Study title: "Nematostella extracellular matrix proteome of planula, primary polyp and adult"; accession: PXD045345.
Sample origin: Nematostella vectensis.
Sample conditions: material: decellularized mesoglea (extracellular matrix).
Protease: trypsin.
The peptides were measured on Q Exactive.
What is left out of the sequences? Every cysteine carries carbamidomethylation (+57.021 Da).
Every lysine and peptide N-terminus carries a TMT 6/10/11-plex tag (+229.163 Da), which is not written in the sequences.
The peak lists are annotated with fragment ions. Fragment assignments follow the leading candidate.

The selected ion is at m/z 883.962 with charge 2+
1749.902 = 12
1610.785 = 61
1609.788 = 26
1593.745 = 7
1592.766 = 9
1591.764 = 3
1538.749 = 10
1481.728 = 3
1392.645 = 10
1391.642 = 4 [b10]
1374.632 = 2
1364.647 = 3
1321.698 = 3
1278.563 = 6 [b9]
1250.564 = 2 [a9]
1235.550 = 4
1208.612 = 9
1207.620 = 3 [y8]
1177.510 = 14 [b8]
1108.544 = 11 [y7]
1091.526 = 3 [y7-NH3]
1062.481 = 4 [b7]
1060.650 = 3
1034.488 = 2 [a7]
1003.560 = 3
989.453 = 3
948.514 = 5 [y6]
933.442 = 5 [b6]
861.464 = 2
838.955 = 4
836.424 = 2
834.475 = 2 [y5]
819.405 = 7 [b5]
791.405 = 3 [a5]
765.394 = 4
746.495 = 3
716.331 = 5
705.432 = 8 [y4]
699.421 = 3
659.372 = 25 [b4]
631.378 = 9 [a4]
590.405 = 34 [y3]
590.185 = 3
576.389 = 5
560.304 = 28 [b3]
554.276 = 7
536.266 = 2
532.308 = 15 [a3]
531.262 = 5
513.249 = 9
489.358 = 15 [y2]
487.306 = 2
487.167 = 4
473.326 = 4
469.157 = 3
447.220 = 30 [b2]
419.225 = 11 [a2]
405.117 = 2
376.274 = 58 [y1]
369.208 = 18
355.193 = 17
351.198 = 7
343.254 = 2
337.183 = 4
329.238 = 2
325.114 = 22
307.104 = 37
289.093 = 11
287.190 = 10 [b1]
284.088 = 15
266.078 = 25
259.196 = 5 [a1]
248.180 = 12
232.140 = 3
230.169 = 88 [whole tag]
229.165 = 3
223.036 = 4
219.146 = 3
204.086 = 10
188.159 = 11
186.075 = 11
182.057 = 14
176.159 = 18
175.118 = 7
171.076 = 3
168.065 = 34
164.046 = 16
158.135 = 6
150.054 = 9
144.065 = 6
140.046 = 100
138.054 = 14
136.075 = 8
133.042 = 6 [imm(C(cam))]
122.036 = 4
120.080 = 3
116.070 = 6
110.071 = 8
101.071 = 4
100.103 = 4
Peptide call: GCLVCNEDTIK, confident, 99%
Chemical formula: C68[13C]8H129N17[15N]2O24S2 | Matched intensity: 36% | Backbone bonds with an ion: 10 of 10 | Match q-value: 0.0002 | Taxon: Nematostella vectensis | Residues whose order the peaks leave open: none